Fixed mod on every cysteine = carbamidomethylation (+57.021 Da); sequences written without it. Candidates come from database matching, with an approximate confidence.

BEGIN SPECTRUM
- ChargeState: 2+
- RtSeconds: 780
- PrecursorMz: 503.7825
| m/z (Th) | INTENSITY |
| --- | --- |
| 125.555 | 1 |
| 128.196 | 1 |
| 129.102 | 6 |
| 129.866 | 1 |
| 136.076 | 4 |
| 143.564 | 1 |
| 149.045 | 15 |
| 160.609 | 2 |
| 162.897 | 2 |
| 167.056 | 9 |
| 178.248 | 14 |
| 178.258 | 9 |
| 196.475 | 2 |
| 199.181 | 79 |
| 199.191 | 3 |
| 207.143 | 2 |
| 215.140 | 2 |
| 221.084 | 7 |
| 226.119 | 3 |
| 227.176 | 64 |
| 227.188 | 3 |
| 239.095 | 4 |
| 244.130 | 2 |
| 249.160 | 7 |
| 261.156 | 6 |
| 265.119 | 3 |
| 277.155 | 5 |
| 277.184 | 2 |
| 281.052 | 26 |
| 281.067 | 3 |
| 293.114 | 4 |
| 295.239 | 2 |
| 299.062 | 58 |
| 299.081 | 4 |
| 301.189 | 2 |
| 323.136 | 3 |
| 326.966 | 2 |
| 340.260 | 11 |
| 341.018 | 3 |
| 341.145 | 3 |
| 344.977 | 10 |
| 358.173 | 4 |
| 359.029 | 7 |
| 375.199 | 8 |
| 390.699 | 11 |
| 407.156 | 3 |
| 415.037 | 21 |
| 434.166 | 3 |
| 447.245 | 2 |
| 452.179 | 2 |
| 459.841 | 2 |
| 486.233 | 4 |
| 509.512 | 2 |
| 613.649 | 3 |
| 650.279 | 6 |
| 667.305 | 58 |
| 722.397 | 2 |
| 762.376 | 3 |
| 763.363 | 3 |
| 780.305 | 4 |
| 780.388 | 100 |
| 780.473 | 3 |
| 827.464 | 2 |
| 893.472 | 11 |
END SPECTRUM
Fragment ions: no ion series assigned
Leading candidate: none found

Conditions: Taxon: Homo sapiens. Conditions of this sample: material: blood plasma IgG; clinical group: healthy control. Proteins were digested with trypsin. Instrument = Orbitrap Fusion Lumos; fragmentation = HCD.